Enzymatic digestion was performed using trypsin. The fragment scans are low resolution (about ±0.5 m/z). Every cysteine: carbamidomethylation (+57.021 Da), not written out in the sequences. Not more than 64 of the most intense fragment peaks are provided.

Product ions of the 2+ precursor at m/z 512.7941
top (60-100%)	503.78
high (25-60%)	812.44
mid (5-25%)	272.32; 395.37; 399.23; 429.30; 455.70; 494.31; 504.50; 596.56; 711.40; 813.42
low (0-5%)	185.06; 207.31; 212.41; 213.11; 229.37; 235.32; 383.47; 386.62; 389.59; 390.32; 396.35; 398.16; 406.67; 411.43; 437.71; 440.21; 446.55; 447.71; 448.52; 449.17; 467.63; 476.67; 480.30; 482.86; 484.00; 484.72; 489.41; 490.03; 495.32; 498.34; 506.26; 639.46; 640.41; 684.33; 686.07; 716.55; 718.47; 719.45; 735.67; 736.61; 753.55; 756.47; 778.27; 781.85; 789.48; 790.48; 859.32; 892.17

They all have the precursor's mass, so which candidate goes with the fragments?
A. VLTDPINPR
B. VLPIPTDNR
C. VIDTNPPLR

Selected: A, VLTDPINPR.

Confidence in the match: good, 95%
Interpreted peaks: 272.32 = y2, 596.56 = y5, 711.40 = y6, 812.44 = y7, 213.11 = b2, 429.30 = b4, 639.46 = b6, 753.55 = b7, 411.43 = b4-18, 736.61 = b7-17, 503.78 = precursor-18^2+, 640.41 = b6 iso1, 813.42 = y7 iso1